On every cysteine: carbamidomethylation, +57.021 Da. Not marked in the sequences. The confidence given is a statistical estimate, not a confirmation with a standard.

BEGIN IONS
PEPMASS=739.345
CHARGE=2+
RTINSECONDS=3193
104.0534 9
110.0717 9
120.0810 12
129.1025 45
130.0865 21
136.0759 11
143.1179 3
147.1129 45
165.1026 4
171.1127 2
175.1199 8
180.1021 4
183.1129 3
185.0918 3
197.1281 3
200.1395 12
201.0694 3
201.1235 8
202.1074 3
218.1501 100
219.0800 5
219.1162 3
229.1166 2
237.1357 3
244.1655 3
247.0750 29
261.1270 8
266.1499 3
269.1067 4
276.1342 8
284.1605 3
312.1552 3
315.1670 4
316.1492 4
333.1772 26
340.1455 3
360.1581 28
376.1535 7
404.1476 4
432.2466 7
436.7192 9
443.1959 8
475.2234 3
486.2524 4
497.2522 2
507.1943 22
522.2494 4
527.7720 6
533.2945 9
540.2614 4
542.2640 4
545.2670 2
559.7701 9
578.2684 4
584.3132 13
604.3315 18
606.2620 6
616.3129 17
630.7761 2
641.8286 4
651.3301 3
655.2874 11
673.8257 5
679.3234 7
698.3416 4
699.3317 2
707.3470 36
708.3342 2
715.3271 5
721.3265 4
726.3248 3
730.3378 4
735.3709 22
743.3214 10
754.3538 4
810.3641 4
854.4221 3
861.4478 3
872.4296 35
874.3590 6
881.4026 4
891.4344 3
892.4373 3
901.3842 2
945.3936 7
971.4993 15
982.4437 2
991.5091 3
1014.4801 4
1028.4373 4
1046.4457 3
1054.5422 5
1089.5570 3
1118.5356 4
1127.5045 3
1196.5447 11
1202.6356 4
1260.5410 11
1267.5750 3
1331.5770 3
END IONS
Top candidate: MDLM[Oxidation]VHMATVDAK
Posterior probability: 99%
Elemental formula: C61H104N16O20S3
Theoretical neutral mass: 1476.6775 Da
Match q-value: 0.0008
From protein: Glyceraldehyde-3-phosphate dehydrogenase (GAP, D7FSU9)
Location: 368-380
Observed mass: 1476.675 Da
Cleavage: one end was not made by the enzyme
Order taken from the database: none
Fragment matches:
ion	m/z
immonium M	104.0534
immonium H	110.0717
y1-H2O	129.1025
y1-NH3	130.0865
y1	147.1129
y2-H2O	200.1395
y2-NH3	201.1235
y2	218.1501
a2	219.0800
int(DL)	229.1166
int(VH)	237.1357
b2	247.0750
int(LM[Oxidation])	261.1270
int(HM)	269.1067
y3-H2O	315.1670
y3-NH3	316.1492
y3	333.1772
int(HMA)	340.1455
b3	360.1581
int(DLM[Oxidation])	376.1535
y4	432.2466
y8²⁺	436.7192
b4-CH4SO	443.1959
int(DLM[Oxidation]V)	475.2234
y9²⁺	486.2524
int(LM[Oxidation]VH)	497.2522
b4	507.1943
y10-CH4SO²⁺	527.7720
y5	533.2945
b5-CH4SO	542.2640
y10²⁺	559.7701
a5	578.2684
y11-CH4SO²⁺	584.3132
y6	604.3315
b5	606.2620
y11²⁺	616.3129
b11²⁺	630.7761
y12-CH4SO²⁺	641.8286
y12²⁺	673.8257
b6-CH4SO	679.3234
p-CH4SO²⁺	707.3470
a6	715.3271
p-H2O²⁺	730.3378
y7	735.3709
b6	743.3214
b7-CH4SO	810.3641
y8-H2O	854.4221
y8	872.4296
b7	874.3590
b8-CH4SO	881.4026
b8	945.3936
y9	971.4993
b9-CH4SO	982.4437
b9-H2O	1028.4373
b9	1046.4457
y10-CH4SO	1054.5422
y10	1118.5356
b10-H2O	1127.5045
b11-CH4SO	1196.5447
b11	1260.5410
b12-CH4SO	1267.5750
b12	1331.5770

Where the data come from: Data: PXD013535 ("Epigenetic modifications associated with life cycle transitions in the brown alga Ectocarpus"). The sample originates from Ectocarpus siliculosus. Experimental condition: strain: Ec32; material: histones from isolated nuclei; extract: acid-extracted histones, SDS-PAGE gel band, protease digest. Protease for the digest: trypsin. Acquisition: HCD on Q Exactive HF-X.